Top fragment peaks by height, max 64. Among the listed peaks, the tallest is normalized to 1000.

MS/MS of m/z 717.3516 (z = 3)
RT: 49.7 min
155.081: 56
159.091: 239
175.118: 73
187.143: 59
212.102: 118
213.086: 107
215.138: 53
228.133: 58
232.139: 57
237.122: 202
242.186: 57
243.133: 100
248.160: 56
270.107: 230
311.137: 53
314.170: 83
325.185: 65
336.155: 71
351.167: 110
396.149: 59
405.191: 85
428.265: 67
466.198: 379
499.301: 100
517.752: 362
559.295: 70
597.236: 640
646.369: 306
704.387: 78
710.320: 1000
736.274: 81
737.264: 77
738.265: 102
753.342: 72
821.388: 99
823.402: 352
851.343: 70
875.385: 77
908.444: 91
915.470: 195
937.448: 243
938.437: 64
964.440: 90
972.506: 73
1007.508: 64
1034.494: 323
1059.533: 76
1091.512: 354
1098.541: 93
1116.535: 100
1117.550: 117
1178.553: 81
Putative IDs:
  KIWAFGPDGSGPNLLMDCTK (prob. 99%)
Formula: C96H148N24O28S2; Theoretical neutral mass: 2149.0336 Da; Explained intensity: 74%; Bonds covered: 15 of 19; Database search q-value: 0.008; Stretches of unproven order: K1-I2, G6-D8, T19-K20
Peak annotations:
155.081: 56 int(GP)
159.091: 239 imm W
175.118: 73 ?
187.143: 59 ?
212.102: 118 int(PN)
213.086: 107 int(PD)
215.138: 53 ?
228.133: 58 int(NL)
232.139: 57 ?
237.122: 202 ?
242.186: 57 b2
243.133: 100 ?
248.160: 56 y2
270.107: 230 int(GPD)
311.137: 53 ?
314.170: 83 ?
325.185: 65 int(PNL)
336.155: 71 ?
351.167: 110 y3
396.149: 59 ?
405.191: 85 int(WAF)
428.265: 67 b3
466.198: 379 y4
499.301: 100 b4
517.752: 362 y9²⁺
559.295: 70 ?
597.236: 640 y5
646.369: 306 b5
704.387: 78 ?
710.320: 1000 y6
736.274: 81 ?
737.264: 77 ?
738.265: 102 ?
753.342: 72 ?
821.388: 99 ?
823.402: 352 y7
851.343: 70 ?
875.385: 77 ?
908.444: 91 ?
915.470: 195 b8
937.448: 243 y8
938.437: 64 ?
964.440: 90 ?
972.506: 73 ?
1007.508: 64 ?
1034.494: 323 y9
1059.533: 76 b10
1091.512: 354 y10
1098.541: 93 b11-H2O
1116.535: 100 b11
1117.550: 117 ?
1178.553: 81 y11

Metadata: Digestion enzyme: trypsin. Analysis was carried out on Q Exactive Plus.